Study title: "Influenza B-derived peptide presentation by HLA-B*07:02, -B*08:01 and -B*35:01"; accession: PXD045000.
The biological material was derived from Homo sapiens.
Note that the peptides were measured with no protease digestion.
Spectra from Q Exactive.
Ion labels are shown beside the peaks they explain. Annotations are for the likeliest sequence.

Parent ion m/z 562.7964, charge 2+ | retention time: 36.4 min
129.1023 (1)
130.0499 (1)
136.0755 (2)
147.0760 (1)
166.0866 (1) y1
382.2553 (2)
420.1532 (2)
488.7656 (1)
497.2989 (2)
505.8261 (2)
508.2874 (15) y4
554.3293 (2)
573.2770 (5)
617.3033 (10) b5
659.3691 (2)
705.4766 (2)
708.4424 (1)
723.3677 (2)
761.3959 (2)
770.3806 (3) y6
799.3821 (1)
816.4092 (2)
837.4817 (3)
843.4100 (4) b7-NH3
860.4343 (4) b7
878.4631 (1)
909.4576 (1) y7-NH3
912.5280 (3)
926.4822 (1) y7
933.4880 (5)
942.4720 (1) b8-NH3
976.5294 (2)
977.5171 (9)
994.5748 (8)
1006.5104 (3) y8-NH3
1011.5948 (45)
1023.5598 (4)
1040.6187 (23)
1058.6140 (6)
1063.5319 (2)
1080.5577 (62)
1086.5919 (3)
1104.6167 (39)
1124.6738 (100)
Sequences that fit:
1) TPRFDSRVF: 0.90
Modifications: none | Error: +0.7 ppm | Cleavages seen: 5 of 8 | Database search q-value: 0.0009 | From protein: Borealin (CDCA8, Q53HL2) | Residues: 189-197 | Protein's organism: Homo sapiens | Order taken from the database: T1-P2, F4-D5, S6-R7